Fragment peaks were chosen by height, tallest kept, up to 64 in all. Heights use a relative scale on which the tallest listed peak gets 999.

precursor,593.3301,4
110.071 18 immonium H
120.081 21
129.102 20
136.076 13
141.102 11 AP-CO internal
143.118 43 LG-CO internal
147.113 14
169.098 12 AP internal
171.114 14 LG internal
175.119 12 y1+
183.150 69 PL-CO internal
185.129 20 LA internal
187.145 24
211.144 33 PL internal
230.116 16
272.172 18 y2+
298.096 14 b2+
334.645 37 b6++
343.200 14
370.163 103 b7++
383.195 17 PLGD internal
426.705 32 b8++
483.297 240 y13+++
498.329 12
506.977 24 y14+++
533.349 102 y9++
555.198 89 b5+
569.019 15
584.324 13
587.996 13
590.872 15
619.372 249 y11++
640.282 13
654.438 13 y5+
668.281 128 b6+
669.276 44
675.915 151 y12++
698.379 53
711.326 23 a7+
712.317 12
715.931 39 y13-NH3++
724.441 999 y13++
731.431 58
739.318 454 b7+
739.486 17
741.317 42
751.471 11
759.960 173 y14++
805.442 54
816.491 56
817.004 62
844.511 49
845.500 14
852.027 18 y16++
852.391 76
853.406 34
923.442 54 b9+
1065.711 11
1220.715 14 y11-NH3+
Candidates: {"HC[Carbamidomethyl]AADLALAPLGDAQLVLLRPR": "99%"}
Mods: carbamidomethylation on C2; Precursor mass error: -3.7 ppm; Intensity explained: 80%; Residues the ladder does not order: H1-C2, A3-D5, G12-D13, A14-V17, L18-R20

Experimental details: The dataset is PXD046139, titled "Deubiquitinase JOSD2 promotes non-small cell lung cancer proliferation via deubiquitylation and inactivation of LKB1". Derived from Homo sapiens. Proteolytic enzyme: trypsin. Run on Q Exactive Plus, fragmented with HCD.